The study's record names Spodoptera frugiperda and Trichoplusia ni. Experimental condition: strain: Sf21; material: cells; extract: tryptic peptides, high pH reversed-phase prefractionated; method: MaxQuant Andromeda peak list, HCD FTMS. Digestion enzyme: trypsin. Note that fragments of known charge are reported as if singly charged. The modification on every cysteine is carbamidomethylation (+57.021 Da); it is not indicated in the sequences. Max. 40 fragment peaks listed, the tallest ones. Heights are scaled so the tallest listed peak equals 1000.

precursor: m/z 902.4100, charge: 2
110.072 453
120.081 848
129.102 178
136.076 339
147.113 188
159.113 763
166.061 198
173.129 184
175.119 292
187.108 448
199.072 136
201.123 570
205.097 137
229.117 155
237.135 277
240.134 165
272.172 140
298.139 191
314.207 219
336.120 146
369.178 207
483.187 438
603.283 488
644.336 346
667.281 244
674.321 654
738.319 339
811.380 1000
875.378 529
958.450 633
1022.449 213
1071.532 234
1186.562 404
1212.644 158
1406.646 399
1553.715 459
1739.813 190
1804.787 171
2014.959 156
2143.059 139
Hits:
1. SVFGYDLFHAGSM[Oxidation]NSR 0.90
Modified residues: oxidation on M13 | Elemental formula: C79H114N22O25S | Calculated mass: 1802.8046 Da | Mass error: +0.5 ppm | Cleavages seen: 6 of 15 | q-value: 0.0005 | Neutral mass: 1802.805 Da | Cleavage: one end was not made by the enzyme | Residues the ladder does not order: S1-V2, F3-L7, G11-S15
Peak annotations:
  110.072 H immonium
  120.081 F immonium
  136.076 Y immonium
  159.113 a2
  175.119 y1
  187.108 b2
  336.120 GYD internal
  483.187 FGYD internal
  603.283 y6-CH4SO
  667.281 y6
  674.321 y7-CH4SO
  738.319 y7
  811.380 y8-CH4SO
  875.378 y8
  958.450 y9-CH4SO
  1022.449 y9
  1071.532 y10-CH4SO
  1186.562 y11-CH4SO
  1406.646 y13-CH4SO
  1553.715 y14-CH4SO